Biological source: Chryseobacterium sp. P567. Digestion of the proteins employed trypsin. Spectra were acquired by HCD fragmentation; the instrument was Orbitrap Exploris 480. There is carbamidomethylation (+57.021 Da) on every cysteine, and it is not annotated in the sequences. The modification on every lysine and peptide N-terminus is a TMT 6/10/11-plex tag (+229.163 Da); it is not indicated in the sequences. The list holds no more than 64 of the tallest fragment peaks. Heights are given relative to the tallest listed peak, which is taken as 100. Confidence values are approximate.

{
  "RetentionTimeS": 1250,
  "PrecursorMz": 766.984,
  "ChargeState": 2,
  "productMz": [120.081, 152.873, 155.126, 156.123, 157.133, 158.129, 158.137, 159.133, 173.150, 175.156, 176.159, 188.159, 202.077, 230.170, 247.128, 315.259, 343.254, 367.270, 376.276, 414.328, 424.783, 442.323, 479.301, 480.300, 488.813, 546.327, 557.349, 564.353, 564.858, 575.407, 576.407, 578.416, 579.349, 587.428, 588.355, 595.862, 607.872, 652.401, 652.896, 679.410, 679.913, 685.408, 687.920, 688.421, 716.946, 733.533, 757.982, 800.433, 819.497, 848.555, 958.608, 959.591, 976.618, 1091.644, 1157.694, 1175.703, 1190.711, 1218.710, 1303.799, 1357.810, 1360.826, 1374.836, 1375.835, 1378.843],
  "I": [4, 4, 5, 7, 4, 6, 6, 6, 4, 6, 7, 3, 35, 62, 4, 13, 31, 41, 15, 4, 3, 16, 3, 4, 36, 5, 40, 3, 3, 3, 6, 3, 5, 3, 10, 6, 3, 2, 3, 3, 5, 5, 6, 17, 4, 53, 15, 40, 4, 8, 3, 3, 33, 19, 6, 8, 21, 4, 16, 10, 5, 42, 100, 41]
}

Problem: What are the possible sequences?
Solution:
1. LVDQDKK - high

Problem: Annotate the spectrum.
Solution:
whole tag: 230.170
a1: 315.259
b1: 343.254
y1: 376.276
a2: 414.328
b2: 442.323
y4-NH3++: 480.300
y4++: 488.813
y5++: 546.327
b3: 557.349
b6++: 579.349
y6++: 595.862
b4: 685.408
y2: 733.533
prec-H2O++: 757.982
b5: 800.433
y3: 848.555
y4-H2O: 958.608
y4-NH3: 959.591
y4: 976.618
y5: 1091.644
b6: 1157.694
y6: 1190.711

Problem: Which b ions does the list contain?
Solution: b1, b2, b3, b4, b5 and b6.

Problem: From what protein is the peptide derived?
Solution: Insulinase family protein (EU348_15445, A0A411DQ58, Chryseobacterium indologenes), residues 302 to 308; the same sequence is also encoded elsewhere (other genes: 3).

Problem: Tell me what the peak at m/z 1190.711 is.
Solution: The m/z 1190.711 peak is y6, meaning the last 6 residues (VDQDKK), charge 1+.

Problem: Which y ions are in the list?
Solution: y1, y2, y3, y4, y5 and y6.